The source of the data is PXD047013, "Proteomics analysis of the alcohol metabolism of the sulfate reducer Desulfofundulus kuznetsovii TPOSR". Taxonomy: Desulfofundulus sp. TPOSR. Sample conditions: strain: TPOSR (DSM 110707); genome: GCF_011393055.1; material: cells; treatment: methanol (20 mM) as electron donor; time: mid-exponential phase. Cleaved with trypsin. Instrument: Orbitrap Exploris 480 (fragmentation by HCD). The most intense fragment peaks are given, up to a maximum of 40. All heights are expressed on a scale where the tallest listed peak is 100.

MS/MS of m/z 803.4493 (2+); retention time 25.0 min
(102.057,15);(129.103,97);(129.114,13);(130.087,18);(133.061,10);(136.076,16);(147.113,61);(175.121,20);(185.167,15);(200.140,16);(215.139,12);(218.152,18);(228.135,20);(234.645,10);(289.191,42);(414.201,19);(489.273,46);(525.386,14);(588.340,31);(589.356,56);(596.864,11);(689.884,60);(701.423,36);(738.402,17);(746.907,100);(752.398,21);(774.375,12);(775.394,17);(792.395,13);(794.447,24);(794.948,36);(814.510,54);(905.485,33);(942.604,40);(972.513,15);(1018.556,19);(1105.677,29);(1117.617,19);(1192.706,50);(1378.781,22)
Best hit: INGESYKIIVAEAAK
Estimated probability: 0.99
Calculated mass: 1604.8774 Da
Matched intensity: 83%
Bond coverage: 12 of 14
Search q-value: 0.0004
Neutral mass: 1604.884 Da
Specificity: one end was not made by the enzyme
Stretches of unproven order: G3-E4, A11-E12
Marked peaks:
immonium E: 102.057
y1-18: 129.103
y1-17: 130.087
immonium Y: 136.076
y1: 147.113
a2: 200.140
y2: 218.152
b2: 228.135
y3: 289.191
b4: 414.201
y5: 489.273
y6: 588.340
y11^2: 596.864
y13^2: 689.884
y7: 701.423
y14-17^2: 738.402
y14^2: 746.907
b7-18: 774.375
b7: 792.395
precursor-18^2: 794.447
precursor-17^2: 794.948
y8: 814.510
b8: 905.485
y9: 942.604
b9: 1018.556
y10: 1105.677
b10: 1117.617
y11: 1192.706
y13: 1378.781